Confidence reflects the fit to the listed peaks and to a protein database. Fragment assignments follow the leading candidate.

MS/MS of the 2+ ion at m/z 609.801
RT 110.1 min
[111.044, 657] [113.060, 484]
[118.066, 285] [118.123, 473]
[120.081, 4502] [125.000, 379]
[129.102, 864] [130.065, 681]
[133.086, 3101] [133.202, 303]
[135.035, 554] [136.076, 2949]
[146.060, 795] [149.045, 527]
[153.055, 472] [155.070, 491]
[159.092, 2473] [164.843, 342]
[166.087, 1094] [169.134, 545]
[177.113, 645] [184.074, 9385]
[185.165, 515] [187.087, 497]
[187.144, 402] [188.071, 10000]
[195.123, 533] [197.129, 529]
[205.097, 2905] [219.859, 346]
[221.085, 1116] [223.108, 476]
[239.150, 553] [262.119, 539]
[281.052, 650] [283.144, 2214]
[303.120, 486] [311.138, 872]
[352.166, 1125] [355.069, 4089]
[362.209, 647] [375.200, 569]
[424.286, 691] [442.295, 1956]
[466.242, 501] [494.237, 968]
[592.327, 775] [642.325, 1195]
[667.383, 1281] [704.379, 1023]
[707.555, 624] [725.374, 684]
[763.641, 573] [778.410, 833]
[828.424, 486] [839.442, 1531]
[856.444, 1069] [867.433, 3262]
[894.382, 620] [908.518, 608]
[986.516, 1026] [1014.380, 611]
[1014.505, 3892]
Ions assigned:
- y1, 205.097
- y2, 352.166
- y5, 725.374
- b5, 494.237
- b7, 704.379
- b8, 867.433
- b9, 1014.505
- y1-H2O, 187.087
- a5, 466.242
- a8, 839.442
- a9, 986.516
- immonium F, 120.081
- immonium Y, 136.076
- immonium W, 159.092
What it could be:
* GELGHPLYFW: 0.90
Chemical formula: C61H79N13O14
Matched intensity: 32%
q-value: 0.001
Protein match: 3-beta-hydroxysteroid-Delta(8),Delta(7)-isomerase (EBP, Q15125)
Residues: 177-186
Observed mass: 1217.587 Da
Stretches of unproven order: G1-H5, P6-L7

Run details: The sample material stems from Homo sapiens. Sample conditions: material: primary tumor tissue (sigmoid colon); clinical group: colon adenocarcinoma; extract: HLA class I peptides (W6/32 immunoprecipitation). The experiment did not involve protease digestion of the sample. The peptides were measured on Orbitrap Ascend.